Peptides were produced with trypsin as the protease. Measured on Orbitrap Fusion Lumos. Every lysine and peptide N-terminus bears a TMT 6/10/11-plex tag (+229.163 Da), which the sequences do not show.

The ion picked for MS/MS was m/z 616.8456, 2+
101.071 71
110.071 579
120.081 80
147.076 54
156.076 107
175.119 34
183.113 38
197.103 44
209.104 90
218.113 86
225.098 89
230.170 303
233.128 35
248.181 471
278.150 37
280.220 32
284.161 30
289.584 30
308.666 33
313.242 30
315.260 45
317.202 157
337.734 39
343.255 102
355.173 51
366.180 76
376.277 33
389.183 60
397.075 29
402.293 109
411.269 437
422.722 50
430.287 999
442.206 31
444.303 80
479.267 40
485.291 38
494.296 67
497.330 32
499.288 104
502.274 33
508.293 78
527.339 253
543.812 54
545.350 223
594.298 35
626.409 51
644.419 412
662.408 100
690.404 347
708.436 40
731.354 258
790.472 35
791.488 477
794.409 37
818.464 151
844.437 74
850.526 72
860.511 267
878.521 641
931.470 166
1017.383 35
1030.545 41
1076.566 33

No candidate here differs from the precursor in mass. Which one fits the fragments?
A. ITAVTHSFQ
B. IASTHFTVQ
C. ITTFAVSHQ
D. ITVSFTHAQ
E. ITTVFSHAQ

Final answer: E, ITTVFSHAQ. Number of matched b and y ions: 4 for A, 3 for B, 5 for C, 8 for D and 12 for E.

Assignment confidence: very strong
Fragment ions: [(147.08, "y1 +Q"), (218.11, "y2 +A"), (355.17, "y3 +H"), (442.21, "y4 +S"), (343.26, "b1 +I"), (444.30, "b2 +T"), (545.35, "b3 +T"), (644.42, "b4 +V"), (791.49, "b5 +F"), (878.52, "b6 +S"), (508.29, "b7^2 +H"), (543.81, "b8^2 +A"), (527.34, "b3-H2O"), (626.41, "b4-H2O"), (860.51, "b6-H2O"), (499.29, "b7-H2O^2"), (315.26, "a1"), (850.53, "a6"), (197.10, "int SH-CO"), (209.10, "int HA"), (225.10, "int SH"), (101.07, "imm Q"), (110.07, "imm H"), (120.08, "imm F"), (230.17, "whole tag")]